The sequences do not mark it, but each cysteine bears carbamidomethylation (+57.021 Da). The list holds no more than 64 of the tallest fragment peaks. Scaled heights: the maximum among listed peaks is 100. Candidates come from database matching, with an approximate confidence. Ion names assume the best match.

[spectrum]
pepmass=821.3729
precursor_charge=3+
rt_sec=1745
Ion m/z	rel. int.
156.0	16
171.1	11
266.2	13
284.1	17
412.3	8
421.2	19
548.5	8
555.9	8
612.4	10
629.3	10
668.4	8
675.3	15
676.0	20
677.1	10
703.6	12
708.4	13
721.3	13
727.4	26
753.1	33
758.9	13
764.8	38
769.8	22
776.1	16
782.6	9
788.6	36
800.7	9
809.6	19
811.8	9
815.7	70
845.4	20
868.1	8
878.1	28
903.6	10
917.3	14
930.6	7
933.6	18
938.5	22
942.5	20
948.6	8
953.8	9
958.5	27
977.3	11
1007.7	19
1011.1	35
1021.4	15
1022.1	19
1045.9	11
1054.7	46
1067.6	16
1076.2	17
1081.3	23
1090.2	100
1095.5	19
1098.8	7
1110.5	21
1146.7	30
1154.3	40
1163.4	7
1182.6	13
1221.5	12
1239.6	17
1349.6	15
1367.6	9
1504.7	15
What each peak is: 156.0 = y1 +H, 284.1 = y2 +Q, 421.2 = y3 +H, 629.3 = y5 +AH, 412.3 = y7++ +GH, 938.5 = y8 +D, 1110.5 = y10 +GD, 555.9 = y10++, 1239.6 = y11 +E, 1367.6 = y12 +Q, 1504.7 = y13 +H, 753.1 = y13++, 809.6 = y14++ +I, 878.1 = y15++ +H, 942.5 = y16++ +E, 1011.1 = y17++ +H, 1054.7 = y18++ +S, 703.6 = y18+++, 1146.7 = y20++ +IA, 764.8 = y20+++, 788.6 = y21+++ +A, 171.1 = b2 +VA, 708.4 = b7, 845.4 = b8 +H, 958.5 = b9 +I, 1095.5 = b10 +H, 548.5 = b10++, 612.4 = b11++ +Q, 917.3 = b17++, 1021.4 = b19++ +AH, 1154.3 = b21++ +HQ, 769.8 = b21+++, 1221.5 = y11-H2O, 933.6 = y16-H2O++, 930.6 = a9, 266.2 = b3-H2O or y2-H2O, 727.4 = y19+++ or b20+++, 1090.2 = y19++ or b20++, 815.7 = parent-H2O+++
Possible peptides:
#1 VAIASHEHIHQEGDDGHAHHQH (prob. 0.99)
Modifications: none
Calculated monoisotopic mass: 2461.1020 Da
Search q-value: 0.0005
From protein: Protein S100 (LOC110088456, A0A6J0V0G1)
Location: 83-104
Species: Pogona vitticeps
Precursor neutral mass: 2461.097 Da
Order not shown by the fragments: I3-A4, G13-D14, G16-H17, A18-H19

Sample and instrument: The sample was obtained from Pogona vitticeps. The proteins were cleaved with trypsin. The data come from Orbitrap Fusion Lumos. Fragment tolerance: 0.5 m/z.